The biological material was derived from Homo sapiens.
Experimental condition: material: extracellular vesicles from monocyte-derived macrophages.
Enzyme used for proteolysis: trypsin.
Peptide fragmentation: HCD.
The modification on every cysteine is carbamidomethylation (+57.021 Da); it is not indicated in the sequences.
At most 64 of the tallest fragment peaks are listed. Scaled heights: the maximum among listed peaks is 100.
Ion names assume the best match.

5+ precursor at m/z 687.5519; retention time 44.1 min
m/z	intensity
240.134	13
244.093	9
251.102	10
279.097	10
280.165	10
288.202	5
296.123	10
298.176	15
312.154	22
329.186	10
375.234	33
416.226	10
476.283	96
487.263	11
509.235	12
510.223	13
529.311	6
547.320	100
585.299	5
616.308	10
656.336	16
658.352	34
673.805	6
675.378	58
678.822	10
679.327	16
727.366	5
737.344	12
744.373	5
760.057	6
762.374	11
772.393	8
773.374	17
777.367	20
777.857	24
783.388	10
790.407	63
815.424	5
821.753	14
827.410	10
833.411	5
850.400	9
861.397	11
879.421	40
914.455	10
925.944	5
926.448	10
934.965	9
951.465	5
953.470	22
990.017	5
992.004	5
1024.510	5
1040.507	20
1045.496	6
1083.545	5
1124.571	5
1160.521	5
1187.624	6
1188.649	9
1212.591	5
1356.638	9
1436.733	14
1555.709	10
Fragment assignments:
y5: 547.320
y4: 476.283
y7: 790.407
y6: 675.378
y6-NH3: 658.352
y3: 375.234
b14-NH3++: 777.857
internal-PVD: 312.154
y8: 953.470
y9: 1040.507
b14-H2O++: 777.367
y7-NH3: 773.374
internal-PSL: 298.176
y13: 1436.733
b5-NH3: 510.223
b5-H2O: 509.235
b7-H2O: 737.344
b17-NH3++: 926.448
b3-NH3: 296.123
internal-SY: 251.102
internal-PSL-H2O: 280.165
y6-H2O++: 329.186
internal-YD: 279.097
internal-DQ: 244.093
b17++: 934.965
y7-H2O: 772.393
y5-H2O: 529.311
y2: 288.202
b17-H2O++: 925.944
Peptide call: QSPVDIDTHTAKYDPSLKPLSVSYDQATSLR as its M+1 isotope (prob. 90%)
Mods: none; Molecular formula: C150H238N40O52; Theoretical neutral mass: 3431.7209 Da; Intensity explained: 68%; Protein match: Carbonic anhydrase 2 (CA2, P00918)